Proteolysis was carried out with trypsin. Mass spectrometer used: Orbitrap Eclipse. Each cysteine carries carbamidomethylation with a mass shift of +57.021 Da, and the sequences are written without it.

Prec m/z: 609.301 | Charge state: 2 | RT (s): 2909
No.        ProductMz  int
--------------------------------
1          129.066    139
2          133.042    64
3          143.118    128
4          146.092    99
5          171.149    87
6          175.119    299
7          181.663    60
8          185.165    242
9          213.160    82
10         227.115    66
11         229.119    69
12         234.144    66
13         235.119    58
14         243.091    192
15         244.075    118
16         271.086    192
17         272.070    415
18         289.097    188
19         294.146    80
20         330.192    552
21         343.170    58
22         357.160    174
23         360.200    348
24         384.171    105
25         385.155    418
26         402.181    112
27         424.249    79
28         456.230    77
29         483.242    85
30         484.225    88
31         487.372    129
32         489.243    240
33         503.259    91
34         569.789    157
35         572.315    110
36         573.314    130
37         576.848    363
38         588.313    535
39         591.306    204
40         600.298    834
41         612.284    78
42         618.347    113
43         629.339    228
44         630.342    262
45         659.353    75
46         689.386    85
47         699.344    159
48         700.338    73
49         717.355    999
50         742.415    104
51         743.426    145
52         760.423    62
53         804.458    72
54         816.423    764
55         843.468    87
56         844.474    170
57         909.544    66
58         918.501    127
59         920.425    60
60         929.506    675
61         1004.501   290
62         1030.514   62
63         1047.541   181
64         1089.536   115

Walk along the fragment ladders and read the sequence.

The neutral mass calculated from the precursor m/z 609.301 and charge 2+ is 1216.587 Da.

y series, read from the C-terminus, starting from water plus a proton (19.018):
y1 175.119: +156.101 = R
y3 360.200: +185.081 = a gap that may be A + N, or G + Q (this step gives no order)
y4 489.243: +129.043 = E
y5 588.313: +99.070 = V
y6 717.355: +129.042 = E
y7 816.423: +99.068 = V
y8 929.506: +113.083 = L/I
y9 1089.536: +160.030 = C(+57.02)
From the last y ion to the intact peptide (MH+): 128.06 = Q

b ions read from the N-terminal end; the starting point is a proton (1.007):
b2 289.097: +288.090 = a gap that may be C(+57.02) + Q (this step gives no order)
b3 402.181: +113.084 = L/I

Result: QCLVEVE<gap 185.081>R, incomplete where a mass is shown. Each L may be isoleucine.

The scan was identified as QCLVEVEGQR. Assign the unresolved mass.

185.081 Da is GQ, whose residues add up to 185.080.
Peptide mass: 1216.587 Da (calculated).

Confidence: 0.99
Ions assigned:
* 133.042 = C(cam) immonium
* 175.119 = y1+
* 185.165 = int LV-CO
* 213.160 = int LV
* 229.119 = int VE
* 271.086 = b2-H2O+
* 272.070 = b2-NH3+
* 289.097 = b2+
* 343.170 = y3-NH3+
* 360.200 = y3+
* 384.171 = b3-H2O+
* 385.155 = b3-NH3+
* 402.181 = b3+
* 483.242 = b4-H2O+
* 484.225 = b4-NH3+
* 489.243 = y4+
* 588.313 = y5+
* 600.298 = p-H2O++
* 612.284 = b5-H2O+
* 699.344 = y6-H2O+
* 717.355 = y6+
* 816.423 = y7+
* 929.506 = y8+
* 1089.536 = y9+
Another precursor seems to contribute: HPGGTTTQTDAAAGVLDSK, 3+, precursor 609.63. Ions: y2+ 234.144, b2+ 235.119, y6+ 618.347, y7+ 689.386, y8+ 760.423, y11+ 1047.541